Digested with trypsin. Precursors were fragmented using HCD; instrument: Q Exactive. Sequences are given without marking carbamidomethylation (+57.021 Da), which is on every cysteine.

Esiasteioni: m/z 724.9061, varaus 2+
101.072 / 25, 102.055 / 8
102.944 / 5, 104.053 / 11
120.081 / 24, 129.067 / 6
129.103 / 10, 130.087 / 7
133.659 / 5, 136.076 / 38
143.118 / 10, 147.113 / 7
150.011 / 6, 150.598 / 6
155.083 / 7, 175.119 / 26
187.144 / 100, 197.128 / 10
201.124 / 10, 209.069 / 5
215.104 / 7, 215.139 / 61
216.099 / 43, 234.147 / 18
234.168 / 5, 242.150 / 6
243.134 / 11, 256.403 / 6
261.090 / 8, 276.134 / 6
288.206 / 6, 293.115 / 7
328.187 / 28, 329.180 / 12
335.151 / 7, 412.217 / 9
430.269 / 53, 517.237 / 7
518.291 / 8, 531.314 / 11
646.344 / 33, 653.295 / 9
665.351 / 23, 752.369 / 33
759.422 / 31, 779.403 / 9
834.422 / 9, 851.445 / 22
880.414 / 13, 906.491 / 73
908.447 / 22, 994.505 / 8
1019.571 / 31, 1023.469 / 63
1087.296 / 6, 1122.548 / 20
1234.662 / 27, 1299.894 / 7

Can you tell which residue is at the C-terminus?
K, that is, lysine.

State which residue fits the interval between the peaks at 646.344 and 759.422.
The gap equals 113.078 and corresponds to leucine or isoleucine (L/I), which has a residue mass of 113.084.

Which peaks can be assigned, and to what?
imm(Q) (101.072), imm(F) (120.081), y1-H2O (129.103), y1-NH3 (130.087), y1 (147.113), a2 (187.144), b2-H2O (197.128), internal LS (201.124), b2 (215.139), internal SQ (216.099), y2 (234.147), internal QL (242.150), internal LSQ (329.180), b4-H2O (412.217), y4 (430.269), y5 (531.314), y6 (646.344), y7 (759.422), y8 (906.491), y9 (1019.571), y11 (1234.662)

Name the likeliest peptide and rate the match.
TLSQLFIDTPVSK, probability 99%

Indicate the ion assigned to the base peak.
m/z 187.144 corresponds to a2, i.e. the first 2 residues (TL), charge 1+, minus CO.

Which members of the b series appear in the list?
b2.

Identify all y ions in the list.
y1, y2, y4, y5, y6, y7, y8, y9 and y11.